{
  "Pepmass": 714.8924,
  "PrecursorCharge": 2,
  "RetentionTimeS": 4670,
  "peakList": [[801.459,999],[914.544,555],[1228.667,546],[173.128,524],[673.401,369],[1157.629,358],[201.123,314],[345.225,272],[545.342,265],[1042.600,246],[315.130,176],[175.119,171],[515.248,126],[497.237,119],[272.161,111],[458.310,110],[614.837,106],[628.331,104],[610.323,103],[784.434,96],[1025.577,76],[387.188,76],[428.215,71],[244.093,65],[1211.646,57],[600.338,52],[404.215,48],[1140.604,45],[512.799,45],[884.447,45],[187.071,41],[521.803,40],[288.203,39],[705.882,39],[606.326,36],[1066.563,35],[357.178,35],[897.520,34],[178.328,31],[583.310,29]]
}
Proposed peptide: SIADQIQQSLGIR
Confidence in the match: 99%
Molecular formula: C60H105N19O21 | Explained intensity: 98% | Backbone bonds with an ion: 11 of 12
Marked peaks:
801.459 → y7
914.544 → y8
1228.667 → y11
173.128 → a2
673.401 → y6
1157.629 → y10
201.123 → b2
345.225 → y3
545.342 → y5
1042.600 → y9
315.130 → internal ADQ
175.119 → y1
515.248 → b5
497.237 → b5-H2O
272.161 → b3
458.310 → y4
614.837 → y11^2
628.331 → b6
610.323 → b6-H2O
784.434 → y7-NH3
1025.577 → y9-NH3
387.188 → b4
428.215 → internal IADQ
244.093 → internal DQ
1211.646 → y11-NH3
600.338 → a6
1140.604 → y10-NH3
512.799 → y9-H2O^2
884.447 → b8
187.071 → internal AD
521.803 → y9^2
288.203 → y2
606.326 → y11-NH3^2
1066.563 → b10-H2O
357.178 → internal DQI
897.520 → y8-NH3

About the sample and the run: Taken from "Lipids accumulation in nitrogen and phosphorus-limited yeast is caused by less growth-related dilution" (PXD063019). Organisms in this study: Yarrowia lipolytica and Rhodotorula toruloides. The sample: strain: IFO0880; material: cells; method: label-free data-dependent acquisition, Orbitrap Fusion Lumos. The protein sample was treated with trypsin for digestion. Fragmentation was done with HCD.